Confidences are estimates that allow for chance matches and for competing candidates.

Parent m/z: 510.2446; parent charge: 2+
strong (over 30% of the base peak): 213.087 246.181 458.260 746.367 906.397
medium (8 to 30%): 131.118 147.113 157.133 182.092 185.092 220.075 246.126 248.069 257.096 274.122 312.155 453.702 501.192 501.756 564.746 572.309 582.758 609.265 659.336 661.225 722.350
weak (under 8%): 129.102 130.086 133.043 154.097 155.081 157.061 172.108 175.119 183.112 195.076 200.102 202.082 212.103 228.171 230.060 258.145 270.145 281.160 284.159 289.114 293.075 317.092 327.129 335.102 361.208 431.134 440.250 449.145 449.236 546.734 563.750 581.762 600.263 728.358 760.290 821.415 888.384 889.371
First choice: IC[Carbamidomethyl]SSNPDVK
ID confidence: 0.99
Modified residues: carbamidomethylation on C2 | Molecular formula: C41H70N12O16S | Calculated monoisotopic mass: 1018.4753 Da | Precursor error: -0.7 ppm | Cleavages seen: 8 of 8 | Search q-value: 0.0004 | Protein: Tubulin polymerization-promoting protein family member 3 (MGAL_10B070910, A0A8B6EIH5) | Species: Mytilus galloprovincialis | Order taken from the database: none
Fragment ions: 746.37 -> y7, 906.40 -> y8, 458.26 -> y4, 246.18 -> y2, 213.09 -> internal-PD, 274.12 -> b2, 659.34 -> y6, 246.13 -> a2, 147.11 -> y1, 453.70 -> y8^2, 248.07 -> internal-C[Carbamidomethyl]S, 312.16 -> internal-PDV, 220.08 -> internal-C[Carbamidomethyl]S-28, 185.09 -> internal-PD-28, 572.31 -> y5, 129.10 -> y1-18, 449.15 -> internal-C[Carbamidomethyl]SSN, 889.37 -> y8-17, 133.04 -> imm. C(cam), 317.09 -> internal-C[Carbamidomethyl]SS-18, 327.13 -> internal-NPD, 228.17 -> y2-18, 130.09 -> y1-17, 440.25 -> y4-18, 335.10 -> internal-C[Carbamidomethyl]SS, 728.36 -> y7-18, 230.06 -> internal-C[Carbamidomethyl]S-18, 361.21 -> y3, 202.08 -> internal-SN, 212.10 -> internal-NP, 289.11 -> internal-SSN, 888.38 -> y8-18

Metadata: The biological source of the sample is Mytilus galloprovincialis. Conditions of this sample: material: digestive gland. The peptides come from proteins digested with trypsin. Which instrument? LTQ Orbitrap Velos.